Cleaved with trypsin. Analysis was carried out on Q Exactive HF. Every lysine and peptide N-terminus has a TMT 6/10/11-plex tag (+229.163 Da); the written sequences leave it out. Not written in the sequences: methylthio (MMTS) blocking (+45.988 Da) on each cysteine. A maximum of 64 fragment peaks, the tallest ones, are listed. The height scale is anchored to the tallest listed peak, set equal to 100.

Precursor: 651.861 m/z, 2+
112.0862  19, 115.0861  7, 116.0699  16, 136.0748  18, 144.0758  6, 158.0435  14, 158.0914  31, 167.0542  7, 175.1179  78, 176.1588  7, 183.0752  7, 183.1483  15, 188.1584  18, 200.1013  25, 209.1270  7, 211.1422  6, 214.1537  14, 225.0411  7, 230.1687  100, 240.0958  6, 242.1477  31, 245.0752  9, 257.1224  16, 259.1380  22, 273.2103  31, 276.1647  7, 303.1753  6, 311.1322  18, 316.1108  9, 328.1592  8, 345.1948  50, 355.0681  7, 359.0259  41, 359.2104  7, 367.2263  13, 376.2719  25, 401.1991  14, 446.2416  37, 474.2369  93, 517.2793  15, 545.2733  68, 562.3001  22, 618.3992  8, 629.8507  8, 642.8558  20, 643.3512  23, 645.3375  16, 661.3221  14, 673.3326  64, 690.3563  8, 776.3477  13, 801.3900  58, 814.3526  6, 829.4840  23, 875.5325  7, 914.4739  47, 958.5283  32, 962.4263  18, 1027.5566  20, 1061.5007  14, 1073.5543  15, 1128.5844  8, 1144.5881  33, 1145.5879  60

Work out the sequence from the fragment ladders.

For the precursor at m/z 651.861 in charge state 2+, the neutral mass is 1301.707 Da.

Start at 19.018 (water plus a proton) and follow the y series from the C-terminus:
y1 175.1179: +156.1001 = R
y2 276.1647: +101.0468 = T
y? 829.4840: +553.3193 = a gap, left open
y? 958.5283: +129.0443 = E
Remainder from the last y ion to MH+: 344.19 = D with the terminal +229.16

The b ions, taken from the N-terminus, build up from a proton (1.007):
b1 345.1948: +344.1875 = D with the terminal +229.16
b2 474.2369: +129.0421 = E
b3 545.2733: +71.0364 = A
b4 673.3326: +128.0593 = Q
b5 801.3900: +128.0574 = Q
b6 914.4739: +113.0839 = L/I
b7 1027.5566: +113.0827 = L/I
Delta mass, final b ion to full peptide (MH+ minus water): 257.15 = possibly R + T (order not shown)

The assignment is DEAQQLITR, and calculation gives its mass as 1301.714 Da. Telling L from I takes more than these masses.

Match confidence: 0.99
Fragment annotation:
m/z 112.09: imm(R-NH3)
m/z 158.09: y1-NH3
m/z 175.12: y1
m/z 200.10: int. AQ
m/z 214.15: int. QL-CO
m/z 230.17: tag ion
m/z 242.15: int. QL
m/z 257.12: int. QQ
m/z 259.14: y2-NH3
m/z 276.16: y2
m/z 328.16: int. AQQ
m/z 345.19: b1
m/z 446.24: a2
m/z 474.24: b2
m/z 517.28: a3
m/z 545.27: b3
m/z 642.86: precursor-H2O++
m/z 643.35: precursor-NH3++
m/z 645.34: a4
m/z 673.33: b4
m/z 801.39: b5
m/z 829.48: y7
m/z 914.47: b6
m/z 958.53: y8
m/z 1027.56: b7